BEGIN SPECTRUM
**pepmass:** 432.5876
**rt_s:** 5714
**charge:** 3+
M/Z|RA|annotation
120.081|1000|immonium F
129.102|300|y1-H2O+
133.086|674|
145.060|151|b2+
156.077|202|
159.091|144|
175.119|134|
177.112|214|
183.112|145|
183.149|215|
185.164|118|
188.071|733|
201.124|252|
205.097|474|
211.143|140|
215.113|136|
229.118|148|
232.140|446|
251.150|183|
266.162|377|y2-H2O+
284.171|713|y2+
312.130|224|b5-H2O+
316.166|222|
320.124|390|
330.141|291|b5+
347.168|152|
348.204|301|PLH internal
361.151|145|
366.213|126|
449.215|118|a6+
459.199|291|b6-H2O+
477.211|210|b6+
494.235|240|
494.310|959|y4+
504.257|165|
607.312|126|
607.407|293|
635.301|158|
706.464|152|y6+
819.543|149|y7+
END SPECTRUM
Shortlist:
  SGGGAFLVLPLHK | 99%
Formula: C61H98N16O15 | Calculated monoisotopic mass: 1294.7398 Da | Explained intensity: 45% | Bond coverage: 6 of 12 | From protein: Coronin-1C (CORO1C, Q9ULV4) | Protein positions: 53-65 | Observed mass: 1294.741 Da | Order not shown by the fragments: S1-G2, G3-A5, V8-L9, P10-L11, H12-K13

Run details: Biological source: Homo sapiens. Sample details: strain: HEK293T; material: cells; genotype: 3x-FLAG-viperin overexpression; treatment: anti-FLAG pull-down; extract: anti-FLAG immunoprecipitation. Digest: trypsin. Instrument used: Orbitrap Fusion. Fragmentation used: HCD.